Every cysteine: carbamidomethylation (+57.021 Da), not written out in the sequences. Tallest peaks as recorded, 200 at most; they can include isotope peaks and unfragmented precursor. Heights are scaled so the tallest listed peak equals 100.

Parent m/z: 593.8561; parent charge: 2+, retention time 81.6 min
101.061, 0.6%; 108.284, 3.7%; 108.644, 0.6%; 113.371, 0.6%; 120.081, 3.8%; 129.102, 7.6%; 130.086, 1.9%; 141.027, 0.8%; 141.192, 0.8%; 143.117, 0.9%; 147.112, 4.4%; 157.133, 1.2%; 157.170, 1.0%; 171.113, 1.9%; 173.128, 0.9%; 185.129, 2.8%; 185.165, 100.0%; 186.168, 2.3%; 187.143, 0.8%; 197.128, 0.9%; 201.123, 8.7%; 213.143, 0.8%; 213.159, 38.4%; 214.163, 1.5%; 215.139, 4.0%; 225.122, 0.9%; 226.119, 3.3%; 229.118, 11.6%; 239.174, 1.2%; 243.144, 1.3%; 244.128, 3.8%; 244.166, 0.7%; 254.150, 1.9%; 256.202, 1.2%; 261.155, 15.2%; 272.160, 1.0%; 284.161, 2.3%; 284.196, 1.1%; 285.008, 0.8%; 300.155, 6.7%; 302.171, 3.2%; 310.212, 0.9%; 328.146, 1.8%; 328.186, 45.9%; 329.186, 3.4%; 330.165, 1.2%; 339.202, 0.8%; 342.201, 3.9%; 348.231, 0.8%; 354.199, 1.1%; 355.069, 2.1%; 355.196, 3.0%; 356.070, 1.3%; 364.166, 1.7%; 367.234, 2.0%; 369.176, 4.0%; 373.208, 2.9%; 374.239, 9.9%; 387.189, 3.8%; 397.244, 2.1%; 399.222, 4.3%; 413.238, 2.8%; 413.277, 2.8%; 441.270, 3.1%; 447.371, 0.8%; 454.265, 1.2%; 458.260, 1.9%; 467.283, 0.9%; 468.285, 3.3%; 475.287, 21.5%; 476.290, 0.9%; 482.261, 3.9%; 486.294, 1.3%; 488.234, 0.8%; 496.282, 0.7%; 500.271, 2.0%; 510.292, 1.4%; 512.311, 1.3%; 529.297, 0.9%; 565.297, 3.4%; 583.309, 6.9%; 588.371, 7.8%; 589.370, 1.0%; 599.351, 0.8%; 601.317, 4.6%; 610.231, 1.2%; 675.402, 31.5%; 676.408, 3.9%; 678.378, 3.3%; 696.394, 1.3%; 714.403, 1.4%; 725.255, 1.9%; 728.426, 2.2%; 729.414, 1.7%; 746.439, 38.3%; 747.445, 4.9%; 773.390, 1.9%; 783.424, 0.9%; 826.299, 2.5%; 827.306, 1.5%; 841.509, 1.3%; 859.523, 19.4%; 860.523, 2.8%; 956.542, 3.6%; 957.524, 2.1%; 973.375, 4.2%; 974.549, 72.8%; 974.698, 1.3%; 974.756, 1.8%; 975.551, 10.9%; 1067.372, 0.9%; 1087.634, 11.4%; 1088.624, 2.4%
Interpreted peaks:
m/z 147.112: y1
m/z 261.155: y2
m/z 374.239: y3
m/z 475.287: y4
m/z 588.371: y5
m/z 675.402: y6
m/z 746.439: y7
m/z 859.523: y8
m/z 974.549: y9
m/z 1087.634: y10
m/z 213.159: b2
m/z 328.186: b3
m/z 441.270: b4
m/z 512.311: b5
m/z 129.102: y1-H2O
m/z 130.086: y1-NH3
m/z 243.144: y2-H2O
m/z 244.128: y2-NH3
m/z 458.260: y4-NH3
m/z 728.426: y7-H2O
m/z 729.414: y7-NH3
m/z 841.509: y8-H2O
m/z 956.542: y9-H2O
m/z 957.524: y9-NH3
m/z 185.165: a2
m/z 413.277: a4
m/z 157.133: int LA-CO
m/z 173.128: int SI-CO
m/z 185.129: int LA
m/z 187.143: int IT-CO
m/z 197.128: int IT-H2O
m/z 201.123: int SI
m/z 215.139: int IT
m/z 229.118: int LD
m/z 254.150: int LAS-H2O
m/z 272.160: int LAS
m/z 284.161: int SIT-H2O
m/z 300.155: int DLA
m/z 302.171: int SIT
m/z 342.201: int LDL
m/z 373.208: int ASIT
m/z 387.189: int DLAS
m/z 413.238: int LDLA
m/z 186.168: a2 M+1
m/z 214.163: b2 M+1
m/z 329.186: b3 M+1
m/z 476.290: y4 M+1
m/z 589.370: y5 M+1
m/z 676.408: y6 M+1
m/z 747.445: y7 M+1
m/z 860.523: y8 M+1
m/z 975.551: y9 M+1
Plausible peptides:
- VLDLASITLNK (high, 99%)
Calculated monoisotopic mass: 1185.6969 Da
Mass error: +0.6 ppm
Intensity explained: 83%
Bonds covered: 10 of 10
Measured neutral mass: 1185.698 Da
Residues whose order the peaks leave open: none

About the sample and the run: In terms of species, the sample is from Marchantia polymorpha. Recorded for this sample: run type: fraction series; material: thallus with rhizoids; pooled conditions: Tak-1, Tak-2, Mpfer-1, Mpmri-1; extract: strong cation exchange fractionation; fraction: SCX fraction 5. Proteolysis was carried out with trypsin. Fragmentation: HCD; instrument: Q Exactive Plus.